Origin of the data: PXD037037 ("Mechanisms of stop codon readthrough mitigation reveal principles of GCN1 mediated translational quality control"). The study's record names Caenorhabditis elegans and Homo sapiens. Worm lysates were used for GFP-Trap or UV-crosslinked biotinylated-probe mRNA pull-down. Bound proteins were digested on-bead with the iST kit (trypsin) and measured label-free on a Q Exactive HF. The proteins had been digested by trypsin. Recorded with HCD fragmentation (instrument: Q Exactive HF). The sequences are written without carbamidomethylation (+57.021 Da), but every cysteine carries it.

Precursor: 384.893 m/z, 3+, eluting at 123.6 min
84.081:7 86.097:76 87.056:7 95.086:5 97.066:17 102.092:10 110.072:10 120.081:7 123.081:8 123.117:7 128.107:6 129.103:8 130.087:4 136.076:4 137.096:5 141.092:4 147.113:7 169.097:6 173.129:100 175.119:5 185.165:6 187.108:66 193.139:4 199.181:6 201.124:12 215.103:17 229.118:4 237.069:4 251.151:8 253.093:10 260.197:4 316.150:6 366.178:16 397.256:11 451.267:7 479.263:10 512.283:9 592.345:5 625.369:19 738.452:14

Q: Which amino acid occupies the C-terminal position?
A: It is lysine (K).

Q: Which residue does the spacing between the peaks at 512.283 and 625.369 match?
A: The residue matching the gap of 113.086 is leucine or isoleucine (L/I), residue mass 113.084.

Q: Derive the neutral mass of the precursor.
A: That works out to 1151.657 Da: (m/z − 1.00728) × 3.

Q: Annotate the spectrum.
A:
* 84.081 = immonium K-NH3
* 86.097 = immonium L/I
* 110.072 = immonium H
* 129.103 = y1-H2O+
* 130.087 = y1-NH3+
* 147.113 = y1+
* 173.129 = a2+
* 187.108 = DV-CO internal
* 201.124 = b2+
* 215.103 = DV internal
* 229.118 = LD internal
* 251.151 = HL internal
* 253.093 = DH internal
* 260.197 = y2+
* 316.150 = b3+
* 366.178 = LDH internal
* 397.256 = y3+
* 479.263 = ILDH internal
* 512.283 = y4+
* 625.369 = y5+
* 738.452 = y6+

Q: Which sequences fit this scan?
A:
1) SLDVILDHLK, very high

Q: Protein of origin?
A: Charged multivesicular body protein 7 (chmp-7, Q22718, Caenorhabditis elegans), residues 73 to 82.

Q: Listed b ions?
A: b2 and b3.

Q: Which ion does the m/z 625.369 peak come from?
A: Ion: y5+. m/z: 625.369. Corresponds to the last 5 residues (LDHLK), charge 1+.

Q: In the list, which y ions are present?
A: y1, y2, y3, y4, y5 and y6.